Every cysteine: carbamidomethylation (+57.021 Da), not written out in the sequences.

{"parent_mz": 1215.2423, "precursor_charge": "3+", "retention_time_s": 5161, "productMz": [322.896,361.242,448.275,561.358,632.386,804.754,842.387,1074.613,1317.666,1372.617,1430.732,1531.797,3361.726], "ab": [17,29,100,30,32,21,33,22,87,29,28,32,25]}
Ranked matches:
1. AIGAGSEGAQSNLEESYSETMTLNEAEELALSTLK (prob. 60%)
Observed mass: 3642.705 Da
Assigned peaks:
361.242 → y3
448.275 → y4
561.358 → y5
632.386 → y6
1074.613 → y10
1317.666 → y12
1430.732 → y13
1531.797 → y14
842.387 → b10

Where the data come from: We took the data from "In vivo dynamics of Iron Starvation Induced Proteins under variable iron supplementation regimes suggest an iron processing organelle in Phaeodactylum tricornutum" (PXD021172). Taxon: Phaeodactylum tricornutum. Experimental condition: material: cells. Proteins were proteolysed with trypsin. The instrument was Q Exactive Plus.